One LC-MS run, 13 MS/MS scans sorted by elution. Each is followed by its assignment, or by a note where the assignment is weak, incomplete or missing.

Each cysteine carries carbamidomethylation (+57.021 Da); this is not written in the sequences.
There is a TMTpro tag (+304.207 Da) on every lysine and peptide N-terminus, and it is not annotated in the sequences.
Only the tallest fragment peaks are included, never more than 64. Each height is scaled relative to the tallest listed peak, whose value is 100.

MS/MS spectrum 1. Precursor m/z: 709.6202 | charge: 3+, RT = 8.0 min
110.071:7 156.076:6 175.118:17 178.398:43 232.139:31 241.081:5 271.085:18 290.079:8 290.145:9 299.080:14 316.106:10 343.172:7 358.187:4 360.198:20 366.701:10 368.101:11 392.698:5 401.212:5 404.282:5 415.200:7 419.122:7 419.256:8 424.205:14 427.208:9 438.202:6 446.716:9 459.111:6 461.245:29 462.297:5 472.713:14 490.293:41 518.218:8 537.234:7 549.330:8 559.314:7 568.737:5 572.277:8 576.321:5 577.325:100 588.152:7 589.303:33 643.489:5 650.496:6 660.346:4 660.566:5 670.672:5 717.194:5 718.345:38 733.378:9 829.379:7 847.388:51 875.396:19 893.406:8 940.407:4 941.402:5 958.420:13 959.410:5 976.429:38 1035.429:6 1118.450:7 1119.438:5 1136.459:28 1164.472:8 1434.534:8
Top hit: GGASSS[Phospho]CCEEEQTQGR, probability 0.50 or GGASS[Phospho]SCCEEEQTQGR, probability 0.50
Localization is not certain.
Peak annotations under the best match:
* 175.118 = y1 +R
* 232.139 = y2 +G
* 360.198 = y3 +Q
* 461.245 = y4 +T
* 589.303 = y5 +Q
* 718.345 = y6 +E
* 847.388 = y7 +E
* 976.429 = y8 +E
* 1136.459 = y9 +C
* 568.737 = y9^2
* 419.256 = b2 +GG
* 490.293 = b3 +A
* 577.325 = b4 +S
* 343.172 = y3-17
* 572.277 = y5-17
* 829.379 = y7-18
* 958.420 = y8-18
* 959.410 = y8-17
* 1118.450 = y9-18
* 1119.438 = y9-17
* 559.314 = b4-18
* 733.378 = b6-98
* 893.406 = b7-98
* 462.297 = a3
* 549.330 = a4
* 290.079 = internal-CE
* 419.122 = internal-CEE

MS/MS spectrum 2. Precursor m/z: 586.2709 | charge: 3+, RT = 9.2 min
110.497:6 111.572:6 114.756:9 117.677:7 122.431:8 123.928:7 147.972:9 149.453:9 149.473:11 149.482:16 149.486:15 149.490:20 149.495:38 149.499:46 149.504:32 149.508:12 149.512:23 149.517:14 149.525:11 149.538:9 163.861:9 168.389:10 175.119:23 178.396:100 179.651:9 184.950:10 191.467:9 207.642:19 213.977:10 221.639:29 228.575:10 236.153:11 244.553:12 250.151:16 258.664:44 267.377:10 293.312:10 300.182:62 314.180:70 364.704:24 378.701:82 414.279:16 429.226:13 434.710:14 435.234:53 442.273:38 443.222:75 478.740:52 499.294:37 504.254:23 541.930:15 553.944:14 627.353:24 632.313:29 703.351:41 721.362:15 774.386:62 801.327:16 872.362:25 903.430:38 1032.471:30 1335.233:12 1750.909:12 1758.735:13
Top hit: HGQEEAAQS[Phospho]PYR, probability 0.99
PTMs: phosphorylation on S9
Error: +0.4 ppm
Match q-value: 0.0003
Peak annotations:
* 175.119 = y1 +R
* 435.234 = y3 +PY
* 801.327 = y6 +AQS[Phospho]
* 872.362 = y7 +A
* 442.273 = b1 +H
* 221.639 = b1^2
* 499.294 = b2 +G
* 250.151 = b2^2
* 627.353 = b3 +Q
* 314.180 = b3^2
* 378.701 = b4^2 +E
* 443.222 = b5^2 +E
* 478.740 = b6^2 +A
* 504.254 = y4-98
* 632.313 = y5-98
* 703.351 = y6-98
* 774.386 = y7-98
* 903.430 = y8-98
* 1032.471 = y9-98
* 434.710 = b5-17^2
* 414.279 = a1

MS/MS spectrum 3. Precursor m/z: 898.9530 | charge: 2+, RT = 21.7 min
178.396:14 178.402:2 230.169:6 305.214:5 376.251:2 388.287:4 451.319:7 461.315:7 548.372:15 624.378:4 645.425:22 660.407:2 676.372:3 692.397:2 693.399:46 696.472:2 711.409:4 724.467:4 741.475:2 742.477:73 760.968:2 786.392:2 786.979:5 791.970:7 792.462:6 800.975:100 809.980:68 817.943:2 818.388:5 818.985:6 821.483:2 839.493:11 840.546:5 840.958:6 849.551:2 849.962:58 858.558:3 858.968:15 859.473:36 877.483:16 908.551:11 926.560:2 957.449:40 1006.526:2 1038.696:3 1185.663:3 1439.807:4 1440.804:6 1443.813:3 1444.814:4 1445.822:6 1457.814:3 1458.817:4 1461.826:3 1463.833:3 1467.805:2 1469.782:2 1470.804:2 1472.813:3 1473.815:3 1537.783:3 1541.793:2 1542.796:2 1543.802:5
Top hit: RYS[Phospho]PS[Phospho]PPPK, probability 0.99
PTMs: phosphorylation on S3 and phosphorylation on S5
Error: -0.3 ppm
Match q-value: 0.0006
Peak annotations:
* 451.319 = y1 +K
* 548.372 = y2 +P
* 645.425 = y3 +P
* 742.477 = y4 +P
* 1006.526 = y6 +PS[Phospho]
* 461.315 = b1 +R
* 624.378 = b2 +Y
* 724.467 = y4-18
* 908.551 = y6-98
* 693.399 = b3-98
* 957.449 = b5-98
* 849.962 = parent-98^2
* 305.214 = intact tag

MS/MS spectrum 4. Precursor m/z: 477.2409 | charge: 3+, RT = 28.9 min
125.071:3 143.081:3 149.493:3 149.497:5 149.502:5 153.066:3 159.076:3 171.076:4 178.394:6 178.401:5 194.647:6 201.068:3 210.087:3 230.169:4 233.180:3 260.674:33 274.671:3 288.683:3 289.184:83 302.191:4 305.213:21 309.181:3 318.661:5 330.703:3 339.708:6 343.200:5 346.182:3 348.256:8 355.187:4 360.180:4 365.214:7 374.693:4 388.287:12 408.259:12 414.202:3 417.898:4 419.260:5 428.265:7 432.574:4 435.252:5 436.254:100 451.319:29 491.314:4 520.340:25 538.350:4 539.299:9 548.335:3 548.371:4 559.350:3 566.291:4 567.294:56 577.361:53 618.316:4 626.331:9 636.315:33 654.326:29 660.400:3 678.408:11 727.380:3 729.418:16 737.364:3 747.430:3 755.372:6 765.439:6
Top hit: MMSTGS[Phospho]K, probability 0.99
PTMs: phosphorylation on S6
Error: +0.4 ppm
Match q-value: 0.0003
Peak annotations:
* 451.319 = y1 +K
* 618.316 = y2 +S[Phospho]
* 436.254 = b1 +M
* 567.294 = b2 +M
* 654.326 = b3 +S
* 755.372 = b4 +T
* 520.340 = y2-98
* 260.674 = y2-98^2
* 577.361 = y3-98
* 289.184 = y3-98^2
* 678.408 = y4-98
* 339.708 = y4-98^2
* 765.439 = y5-98
* 636.315 = b3-18
* 737.364 = b4-18
* 408.259 = a1
* 539.299 = a2
* 626.331 = a3
* 727.380 = a4
* 159.076 = internal-TG
* 305.213 = intact tag

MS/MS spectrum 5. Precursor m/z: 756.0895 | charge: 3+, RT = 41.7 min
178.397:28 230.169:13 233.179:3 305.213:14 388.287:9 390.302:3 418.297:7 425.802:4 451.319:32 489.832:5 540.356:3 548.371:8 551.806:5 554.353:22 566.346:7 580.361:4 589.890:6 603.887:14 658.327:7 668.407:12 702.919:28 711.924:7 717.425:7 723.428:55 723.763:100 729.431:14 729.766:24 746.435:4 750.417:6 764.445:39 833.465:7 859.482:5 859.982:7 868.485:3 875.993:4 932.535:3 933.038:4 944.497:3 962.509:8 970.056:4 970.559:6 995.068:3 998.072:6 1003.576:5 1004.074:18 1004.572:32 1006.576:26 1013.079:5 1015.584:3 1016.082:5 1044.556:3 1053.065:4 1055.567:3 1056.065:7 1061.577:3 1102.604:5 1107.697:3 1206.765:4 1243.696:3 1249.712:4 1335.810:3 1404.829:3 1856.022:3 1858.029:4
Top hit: IKQEVES[Phospho]PTDK, probability 0.99
PTMs: phosphorylation on S7
Error: +1.2 ppm
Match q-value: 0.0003
Peak annotations:
* 451.319 = y1 +K
* 566.346 = y2 +D
* 764.445 = y4 +PT
* 418.297 = b1 +I
* 425.802 = b2^2 +K
* 489.832 = b3^2 +Q
* 1107.697 = b4 +E
* 554.353 = b4^2
* 1206.765 = b5 +V
* 603.887 = b5^2
* 1335.810 = b6 +E
* 668.407 = b6^2
* 746.435 = y4-18
* 833.465 = y5-98
* 962.509 = y6-98
* 1061.577 = y7-98
* 875.993 = y10-98^2
* 1404.829 = b7-98
* 702.919 = b7-98^2
* 859.482 = b10-98^2
* 390.302 = a1
* 723.428 = parent-98^3
* 750.417 = parent-17^3
* 305.213 = intact tag
* 723.763 = parent-98^3 iso1
* 859.982 = b10-98^2 iso1

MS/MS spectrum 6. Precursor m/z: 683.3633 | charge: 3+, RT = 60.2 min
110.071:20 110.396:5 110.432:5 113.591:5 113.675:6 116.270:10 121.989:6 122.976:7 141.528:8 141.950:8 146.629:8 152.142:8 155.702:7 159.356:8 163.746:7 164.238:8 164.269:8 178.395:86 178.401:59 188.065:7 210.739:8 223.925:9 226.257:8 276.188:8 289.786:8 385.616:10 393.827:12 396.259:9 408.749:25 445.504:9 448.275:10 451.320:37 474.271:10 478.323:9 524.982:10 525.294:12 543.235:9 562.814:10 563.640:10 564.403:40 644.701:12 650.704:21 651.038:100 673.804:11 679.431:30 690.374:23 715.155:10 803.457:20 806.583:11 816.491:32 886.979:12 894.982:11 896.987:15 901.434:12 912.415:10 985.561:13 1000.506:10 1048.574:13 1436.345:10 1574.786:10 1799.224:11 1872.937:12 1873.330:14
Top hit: TS[Phospho]SQLVTMHDLK, probability 0.40 or TSS[Phospho]QLVTMHDLK, probability 0.35 or T[Phospho]SSQLVTMHDLK, probability 0.20
Localization is not certain.
Peak annotations under the best match:
* 451.320 = y1 +K
* 564.403 = y2 +L
* 679.431 = y3 +D
* 816.491 = y4 +H
* 408.749 = y4^2
* 474.271 = y5^2 +M
* 1048.574 = y6 +T
* 901.434 = b5
* 1000.506 = b6 +V
* 690.374 = b4-98
* 803.457 = b5-98
* 650.704 = parent-98^3
* 110.071 = H immonium

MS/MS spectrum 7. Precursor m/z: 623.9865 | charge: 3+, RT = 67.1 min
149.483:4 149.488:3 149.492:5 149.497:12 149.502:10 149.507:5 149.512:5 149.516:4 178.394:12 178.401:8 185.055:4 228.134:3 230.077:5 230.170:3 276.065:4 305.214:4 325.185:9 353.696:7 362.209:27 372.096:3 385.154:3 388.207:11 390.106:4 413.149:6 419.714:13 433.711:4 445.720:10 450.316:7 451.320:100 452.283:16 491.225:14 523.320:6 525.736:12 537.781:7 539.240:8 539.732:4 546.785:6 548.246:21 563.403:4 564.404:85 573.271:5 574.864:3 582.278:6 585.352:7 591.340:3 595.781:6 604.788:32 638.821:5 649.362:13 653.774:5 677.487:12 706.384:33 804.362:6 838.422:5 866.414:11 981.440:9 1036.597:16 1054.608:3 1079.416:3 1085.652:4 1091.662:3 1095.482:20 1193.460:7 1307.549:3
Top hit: FAS[Phospho]GGCDNLIK, probability 0.99
PTMs: phosphorylation on S3
Error: +1.3 ppm
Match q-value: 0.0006
Peak annotations:
* 451.320 = y1 +K
* 564.404 = y2 +I
* 677.487 = y3 +L
* 452.283 = b1 +F
* 523.320 = b2 +A
* 804.362 = b5 +S[Phospho]GG
* 1079.416 = b7 +CD
* 1193.460 = b8 +N
* 649.362 = b4-98
* 706.384 = b5-98
* 866.414 = b6-98
* 981.440 = b7-98
* 1095.482 = b8-98
* 228.134 = internal-NL
* 230.077 = internal-DN
* 276.065 = internal-CD
* 390.106 = internal-CDN
* 305.214 = intact tag

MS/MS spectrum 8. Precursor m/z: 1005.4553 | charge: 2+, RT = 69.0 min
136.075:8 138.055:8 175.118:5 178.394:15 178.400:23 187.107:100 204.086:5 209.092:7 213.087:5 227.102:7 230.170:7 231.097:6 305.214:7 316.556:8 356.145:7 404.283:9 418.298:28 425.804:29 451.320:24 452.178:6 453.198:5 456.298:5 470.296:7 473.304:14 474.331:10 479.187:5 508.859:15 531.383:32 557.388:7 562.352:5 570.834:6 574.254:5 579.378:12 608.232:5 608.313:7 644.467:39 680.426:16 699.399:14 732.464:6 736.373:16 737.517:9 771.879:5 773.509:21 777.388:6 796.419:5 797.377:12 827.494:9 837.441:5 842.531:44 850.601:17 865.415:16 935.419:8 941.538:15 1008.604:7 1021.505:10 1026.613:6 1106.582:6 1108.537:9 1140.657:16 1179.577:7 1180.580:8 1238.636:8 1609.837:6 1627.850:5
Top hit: LIIES[Phospho]PSNTS[Phospho]STEPA, probability 0.45 or LIIES[Phospho]PSNTSS[Phospho]TEPA, probability 0.30 or LIIES[Phospho]PSNT[Phospho]SSTEPA, probability 0.10 or LIIES[Phospho]PSNTSST[Phospho]EPA, probability 0.10
Localization is not certain.
Peak annotations under the best match:
* 187.107 = y2 +PA
* 418.298 = b1 +L
* 531.383 = b2 +I
* 644.467 = b3 +I
* 773.509 = b4 +E
* 1238.636 = b8
* 842.531 = b5-98
* 1026.613 = b7-98
* 1106.582 = b7-18
* 1140.657 = b8-98
* 305.214 = intact tag

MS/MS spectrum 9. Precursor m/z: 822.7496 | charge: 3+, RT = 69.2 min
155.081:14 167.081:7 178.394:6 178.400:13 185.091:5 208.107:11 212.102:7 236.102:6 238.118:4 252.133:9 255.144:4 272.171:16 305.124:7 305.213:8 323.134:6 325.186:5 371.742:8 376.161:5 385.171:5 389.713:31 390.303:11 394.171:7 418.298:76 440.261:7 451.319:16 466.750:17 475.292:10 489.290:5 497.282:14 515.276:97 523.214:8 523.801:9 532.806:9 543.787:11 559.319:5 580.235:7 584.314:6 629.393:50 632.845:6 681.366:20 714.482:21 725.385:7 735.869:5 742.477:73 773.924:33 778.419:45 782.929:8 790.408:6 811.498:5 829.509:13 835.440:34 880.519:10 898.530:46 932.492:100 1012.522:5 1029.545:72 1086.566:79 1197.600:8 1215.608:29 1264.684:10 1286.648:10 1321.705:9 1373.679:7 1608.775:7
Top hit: LPNLSS[Phospho]PSAEGPPGPPSGPAPR, probability 0.98
PTMs: phosphorylation on S6
Error: -0.3 ppm
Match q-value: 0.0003
Peak annotations:
* 272.171 = y2 +PR
* 440.261 = y4 +PA
* 497.282 = y5 +G
* 584.314 = y6 +S
* 681.366 = y7 +P
* 778.419 = y8 +P
* 389.713 = y8^2
* 835.440 = y9 +G
* 932.492 = y10 +P
* 466.750 = y10^2
* 1029.545 = y11 +P
* 515.276 = y11^2
* 1086.566 = y12 +G
* 543.787 = y12^2
* 1215.608 = y13 +E
* 1286.648 = y14 +A
* 1373.679 = y15 +S
* 735.869 = y16^2 +P
* 418.298 = b1 +L
* 629.393 = b3 +PN
* 742.477 = b4 +L
* 829.509 = b5 +S
* 255.144 = y2-17
* 1012.522 = y11-17
* 1197.600 = y13-18
* 811.498 = b5-18
* 898.530 = b6-98
* 390.303 = a1
* 714.482 = a4
* 155.081 = internal-GP
* 167.081 = internal-PS-18
* 185.091 = internal-PS
* 212.102 = internal-PN
* 252.133 = internal-GPP
* 325.186 = internal-PNL
* 385.171 = internal-PSAE
* 305.213 = intact tag

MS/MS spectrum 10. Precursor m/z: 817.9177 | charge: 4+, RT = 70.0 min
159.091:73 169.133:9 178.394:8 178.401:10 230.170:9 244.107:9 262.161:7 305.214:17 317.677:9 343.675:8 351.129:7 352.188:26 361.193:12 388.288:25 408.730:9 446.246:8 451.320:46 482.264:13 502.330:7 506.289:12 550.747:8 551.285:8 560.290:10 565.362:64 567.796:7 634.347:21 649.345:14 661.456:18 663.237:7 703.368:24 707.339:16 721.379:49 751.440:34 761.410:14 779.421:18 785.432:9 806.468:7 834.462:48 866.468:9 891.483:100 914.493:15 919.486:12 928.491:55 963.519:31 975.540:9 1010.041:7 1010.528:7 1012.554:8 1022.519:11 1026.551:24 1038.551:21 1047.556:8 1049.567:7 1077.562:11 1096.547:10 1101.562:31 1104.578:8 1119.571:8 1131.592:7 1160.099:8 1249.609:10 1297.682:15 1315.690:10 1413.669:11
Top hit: SNQSLGWGDSSKPVSS[Phospho]PDWNK, probability 0.85 or SNQSLGWGDSSKPVS[Phospho]SPDWNK, probability 0.15
Localization is not certain.
PTMs: phosphorylation on S16
Error: +1.0 ppm
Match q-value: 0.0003
Peak annotations under the best match:
* 451.320 = y1 +K
* 565.362 = y2 +N
* 751.440 = y3 +W
* 866.468 = y4 +D
* 963.519 = y5 +P
* 482.264 = y5^2
* 1413.669 = y9
* 707.339 = y9^2
* 1010.528 = y12^2 +SSK
* 1096.547 = y14^2 +GD
* 506.289 = b2 +SN
* 634.347 = b3 +Q
* 721.379 = b4 +S
* 834.462 = b5 +L
* 891.483 = b6 +G
* 1077.562 = b7 +W
* 1249.609 = b9 +GD
* 928.491 = b12^2 +SSK
* 1026.551 = b14^2 +PV
* 1119.571 = y7-98
* 560.290 = y7-98^2
* 1315.690 = y9-98
* 1047.556 = y14-98^2
* 703.368 = b4-18
* 919.486 = b12-18^2
* 1104.578 = b16-98^2
* 806.468 = a5
* 1049.567 = a7
* 244.107 = internal-GW
* 663.237 = internal-PVSS[Phospho]PD
* 159.091 = W immonium
* 305.214 = intact tag

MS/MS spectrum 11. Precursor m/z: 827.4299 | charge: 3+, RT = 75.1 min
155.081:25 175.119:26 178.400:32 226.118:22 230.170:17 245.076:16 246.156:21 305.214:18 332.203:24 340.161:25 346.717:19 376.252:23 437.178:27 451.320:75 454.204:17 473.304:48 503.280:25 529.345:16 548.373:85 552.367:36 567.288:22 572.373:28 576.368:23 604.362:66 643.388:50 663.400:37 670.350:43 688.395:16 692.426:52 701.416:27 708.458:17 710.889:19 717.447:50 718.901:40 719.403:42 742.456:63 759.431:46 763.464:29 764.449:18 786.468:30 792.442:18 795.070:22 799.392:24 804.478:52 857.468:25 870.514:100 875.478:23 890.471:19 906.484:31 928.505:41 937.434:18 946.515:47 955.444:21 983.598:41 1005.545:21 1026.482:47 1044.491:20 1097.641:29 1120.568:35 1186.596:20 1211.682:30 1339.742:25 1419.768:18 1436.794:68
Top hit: S[Phospho]VVESSAPGANNLQVNALVAR, probability 0.99
PTMs: phosphorylation on S1
Error: -3.1 ppm
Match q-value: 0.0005
Peak annotations:
* 175.119 = y1 +R
* 246.156 = y2 +A
* 529.345 = y5 +ALV
* 643.388 = y6 +N
* 742.456 = y7 +V
* 870.514 = y8 +Q
* 983.598 = y9 +L
* 1097.641 = y10 +N
* 1211.682 = y11 +N
* 1339.742 = y13 +GA
* 1436.794 = y14 +P
* 718.901 = y14^2
* 670.350 = b3 +S[Phospho]VV
* 799.392 = b4 +E
* 1044.491 = b7 +SSA
* 1419.768 = y14-17
* 473.304 = b2-98
* 572.373 = b3-98
* 701.416 = b4-98
* 875.478 = b6-98
* 955.444 = b6-18
* 946.515 = b7-98
* 1026.482 = b7-18
* 155.081 = internal-PG
* 226.118 = internal-APG
* 340.161 = internal-PGAN
* 454.204 = internal-PGANN
* 567.288 = internal-PGANNL
* 305.214 = intact tag
* 719.403 = y14^2 iso1

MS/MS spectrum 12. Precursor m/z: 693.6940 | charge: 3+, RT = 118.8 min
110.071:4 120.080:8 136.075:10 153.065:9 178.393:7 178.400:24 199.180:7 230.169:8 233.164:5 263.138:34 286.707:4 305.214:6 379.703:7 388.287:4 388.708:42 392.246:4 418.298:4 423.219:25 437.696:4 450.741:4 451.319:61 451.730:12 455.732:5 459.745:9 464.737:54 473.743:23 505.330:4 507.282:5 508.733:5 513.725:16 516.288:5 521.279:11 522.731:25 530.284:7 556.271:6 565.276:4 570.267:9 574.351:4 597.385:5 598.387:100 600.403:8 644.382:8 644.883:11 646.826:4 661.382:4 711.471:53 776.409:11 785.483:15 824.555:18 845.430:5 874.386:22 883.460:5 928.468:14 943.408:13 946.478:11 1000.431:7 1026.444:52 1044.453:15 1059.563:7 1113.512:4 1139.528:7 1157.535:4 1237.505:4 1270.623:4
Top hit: SLS[Phospho]SDS[Phospho]TLLLFK, probability 0.65 or SLSS[Phospho]DS[Phospho]TLLLFK, probability 0.30
Localization is not certain.
Peak annotations under the best match:
* 451.319 = y1 +K
* 598.387 = y2 +F
* 711.471 = y3 +L
* 824.555 = y4 +L
* 392.246 = b1 +S
* 505.330 = b2 +L
* 874.386 = b5 +S[Phospho]SD
* 574.351 = b3-98
* 661.382 = b4-98
* 776.409 = b5-98
* 943.408 = b6-98
* 1044.453 = b7-98
* 1157.535 = b8-98
* 1237.505 = b8-18
* 1270.623 = b9-98
* 120.080 = F immonium
* 305.214 = intact tag

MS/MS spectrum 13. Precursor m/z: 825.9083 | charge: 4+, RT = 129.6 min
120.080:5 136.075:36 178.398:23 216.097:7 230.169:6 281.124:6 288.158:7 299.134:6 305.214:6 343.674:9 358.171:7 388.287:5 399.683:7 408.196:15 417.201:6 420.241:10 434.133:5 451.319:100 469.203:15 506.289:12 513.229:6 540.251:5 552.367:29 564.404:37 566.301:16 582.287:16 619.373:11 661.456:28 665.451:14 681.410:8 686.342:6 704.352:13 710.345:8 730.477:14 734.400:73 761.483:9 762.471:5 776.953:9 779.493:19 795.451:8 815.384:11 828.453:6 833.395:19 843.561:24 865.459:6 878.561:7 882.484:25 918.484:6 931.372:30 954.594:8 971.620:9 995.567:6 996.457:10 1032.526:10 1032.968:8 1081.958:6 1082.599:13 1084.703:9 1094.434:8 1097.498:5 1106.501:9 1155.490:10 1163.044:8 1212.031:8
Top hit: DSS[Phospho]QEYTDSTGIDLHEFLVNTLK, probability 0.55 or DS[Phospho]SQEYTDSTGIDLHEFLVNTLK, probability 0.45
Localization is not certain.
Peak annotations under the best match:
* 451.319 = y1 +K
* 564.404 = y2 +L
* 665.451 = y3 +T
* 779.493 = y4 +N
* 878.561 = y5 +V
* 420.241 = b1 +D
* 931.372 = b5
* 1094.434 = b6 +Y
* 1081.958 = b16^2
* 1155.490 = b17^2 +F
* 1212.031 = b18^2 +L
* 761.483 = y4-18
* 762.471 = y4-17
* 704.352 = b4-98
* 833.395 = b5-98
* 996.457 = b6-98
* 1097.498 = b7-98
* 1032.968 = b16-98^2
* 1106.501 = b17-98^2
* 1163.044 = b18-98^2
* 216.097 = internal-NT
* 120.080 = F immonium
* 136.075 = Y immonium
* 305.214 = intact tag

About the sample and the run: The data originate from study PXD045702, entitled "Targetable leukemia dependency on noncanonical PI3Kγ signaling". The sample derives from Homo sapiens. Conditions of this sample: extract: phosphopeptide enrichment (Fe-NTA). Proteins were digested with trypsin. Spectra were acquired by HCD fragmentation; the instrument was Orbitrap Fusion Lumos.